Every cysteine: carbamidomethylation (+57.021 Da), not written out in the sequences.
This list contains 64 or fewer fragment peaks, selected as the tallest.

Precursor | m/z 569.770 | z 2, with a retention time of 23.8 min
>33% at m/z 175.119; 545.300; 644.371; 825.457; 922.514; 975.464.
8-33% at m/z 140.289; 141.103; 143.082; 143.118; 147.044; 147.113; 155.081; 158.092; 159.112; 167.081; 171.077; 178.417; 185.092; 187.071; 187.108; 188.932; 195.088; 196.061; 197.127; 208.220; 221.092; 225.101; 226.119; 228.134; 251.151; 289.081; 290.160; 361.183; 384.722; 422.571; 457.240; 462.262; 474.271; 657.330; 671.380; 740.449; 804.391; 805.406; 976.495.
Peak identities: {"175.119": "y1 +R", "361.183": "y3 +GE", "474.271": "y4 +L", "545.300": "y5 +A", "644.371": "y6 +V", "804.391": "y7 +C", "975.464": "y9 +GN", "221.092": "b2 +YG", "158.092": "y1-NH3", "457.240": "y4-NH3", "187.071": "internal GE"}
Plausible peptides:
1. YGNCVALGER: 0.99
PTMs: only the fixed ones | Chemical formula: C47H75N15O16S | Cleavages seen: 8 of 9 | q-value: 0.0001 | From protein: Methylcrotonoyl-CoA carboxylase subunit alpha, mitochondrial (MMYC01_203881, A0A175W7V7) | Location: 264-273 | Stretches of unproven order: G8-E9

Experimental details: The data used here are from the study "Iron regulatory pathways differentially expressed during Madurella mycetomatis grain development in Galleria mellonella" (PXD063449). Biological source: Madurella mycetomatis. Conditions of this sample: strain: MM55; material: mycelia; treatment: iron limitation; time: 7 days; medium: iron-deplete yeast nitrogen base with glucose and glutamine, pH 6.5; extract: SDS lysate, FASP tryptic digest. Enzyme used for proteolysis: trypsin. Fragment spectra were generated by HCD and measured on Q Exactive.